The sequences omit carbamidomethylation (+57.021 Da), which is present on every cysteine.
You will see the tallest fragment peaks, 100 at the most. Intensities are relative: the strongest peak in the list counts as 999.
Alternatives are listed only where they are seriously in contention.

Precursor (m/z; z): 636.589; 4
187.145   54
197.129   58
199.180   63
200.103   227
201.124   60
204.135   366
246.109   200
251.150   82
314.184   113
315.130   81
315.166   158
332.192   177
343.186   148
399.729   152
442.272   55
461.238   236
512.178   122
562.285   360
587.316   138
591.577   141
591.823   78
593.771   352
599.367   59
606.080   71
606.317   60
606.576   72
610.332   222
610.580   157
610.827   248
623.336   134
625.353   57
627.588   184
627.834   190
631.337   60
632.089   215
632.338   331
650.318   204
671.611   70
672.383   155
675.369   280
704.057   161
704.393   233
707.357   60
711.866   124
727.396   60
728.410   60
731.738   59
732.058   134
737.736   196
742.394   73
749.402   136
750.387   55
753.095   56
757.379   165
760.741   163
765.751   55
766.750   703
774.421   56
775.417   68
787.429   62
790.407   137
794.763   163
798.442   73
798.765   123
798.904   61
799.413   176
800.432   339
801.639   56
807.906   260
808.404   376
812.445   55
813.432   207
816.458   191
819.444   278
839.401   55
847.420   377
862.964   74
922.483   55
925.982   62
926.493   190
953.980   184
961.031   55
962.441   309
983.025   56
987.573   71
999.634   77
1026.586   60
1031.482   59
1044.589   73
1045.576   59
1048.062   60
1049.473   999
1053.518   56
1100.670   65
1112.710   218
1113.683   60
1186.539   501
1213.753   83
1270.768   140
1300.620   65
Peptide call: SGTSTLRLLTTILHSDGDLTEQGK
Estimated confidence: near certain
Theoretical neutral mass: 2542.3239 Da
Share of listed intensity explained: 58%
Bonds covered: 19 of 23
From protein: Sister chromatid cohesion protein PDS5 homolog B (PDS5B, Q9NTI5)
Position in protein: 846-869
Annotated peaks: 204.135 [y2], 332.192 [y3], 461.238 [y4], 562.285 [y5], 675.369 [y6], 790.407 [y7], 847.420 [y8], 962.441 [y9], 1049.473 [y10], 1186.539 [y11], 593.771 [y11(2+)], 650.318 [y12(2+)], 757.379 [y14(2+)], 807.906 [y15(2+)], 704.057 [y19(3+)], 737.736 [y20(3+)], 766.750 [y21(3+)], 800.432 [y22(3+)], 819.444 [y23(3+)], 246.109 [b3], 816.458 [b8], 314.184 [y3-H2O], 315.166 [y3-NH3], 1031.482 [y10-H2O], 798.904 [y15-H2O(2+)], 315.130 [b4-H2O], 343.186 [b7-H2O(2+)], 798.442 [b8-H2O], 399.729 [b8-H2O(2+)], 925.982 [b18-H2O(2+)], 983.025 [b19-NH3(2+)], 632.089 [precursor-H2O(4+)], 632.338 [precursor-NH3(4+)], 251.150 [int. LH], 704.393 [y19(3+) M+1], 808.404 [y15(2+) M+1]

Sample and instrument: The sample originates from Homo sapiens. Sample conditions: strain: U2OS; treatment: hydroxyurea; time: 24 h; extract: His10-SUMO-2 conjugate purification (denaturing). Peptides were generated by digestion with trypsin. Fragmentation method: HCD.